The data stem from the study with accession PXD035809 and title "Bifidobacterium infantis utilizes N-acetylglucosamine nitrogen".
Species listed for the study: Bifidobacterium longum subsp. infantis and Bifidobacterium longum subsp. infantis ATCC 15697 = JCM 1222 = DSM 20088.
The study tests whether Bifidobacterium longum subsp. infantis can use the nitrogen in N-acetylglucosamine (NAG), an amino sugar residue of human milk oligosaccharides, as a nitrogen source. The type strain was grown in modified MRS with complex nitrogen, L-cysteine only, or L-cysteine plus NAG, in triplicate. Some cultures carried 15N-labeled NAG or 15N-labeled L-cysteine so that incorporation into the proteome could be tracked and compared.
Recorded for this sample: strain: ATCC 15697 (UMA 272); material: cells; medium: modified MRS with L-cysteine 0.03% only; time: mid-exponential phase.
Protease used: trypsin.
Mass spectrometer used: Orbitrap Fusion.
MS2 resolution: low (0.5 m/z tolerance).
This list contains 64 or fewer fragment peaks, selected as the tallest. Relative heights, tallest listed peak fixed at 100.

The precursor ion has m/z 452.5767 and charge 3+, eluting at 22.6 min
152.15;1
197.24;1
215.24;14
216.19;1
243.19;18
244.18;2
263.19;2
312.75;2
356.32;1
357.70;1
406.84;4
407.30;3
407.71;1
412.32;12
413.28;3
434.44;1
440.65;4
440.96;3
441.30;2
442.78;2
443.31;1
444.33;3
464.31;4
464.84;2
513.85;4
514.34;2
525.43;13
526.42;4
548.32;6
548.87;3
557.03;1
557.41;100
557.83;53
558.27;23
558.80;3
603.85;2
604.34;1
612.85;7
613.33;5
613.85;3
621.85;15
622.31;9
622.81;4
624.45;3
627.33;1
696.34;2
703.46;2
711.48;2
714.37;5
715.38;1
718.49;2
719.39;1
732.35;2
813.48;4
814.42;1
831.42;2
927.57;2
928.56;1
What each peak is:
412.32,y4
525.43,y5 +L
263.19,y5++
624.45,y6 +V
406.84,y8++ +TS
927.57,y9 +D
513.85,y10++ +V
557.41,y11++ +S
621.85,y12++ +E
243.19,b2 +LE
714.37,b7-H2O
813.48,b8-H2O
215.24,a2
413.28,y4 13C
526.42,y5 13C
715.38,b7-H2O 13C
814.42,b8-H2O 13C
928.56,y9 13C
Proposed peptide: LESVDTSVLGHAK 99%
Molecular formula: C58H98N16O21
Calculated monoisotopic mass: 1354.7092 Da
Intensity explained: 55%
Cleavages seen: 8 of 12
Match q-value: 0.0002
From protein: Chaperonin GroEL (groEL, B7GPR8)
Residues: 307-319
Protein's organism: Bifidobacterium longum
Measured neutral mass: 1354.708 Da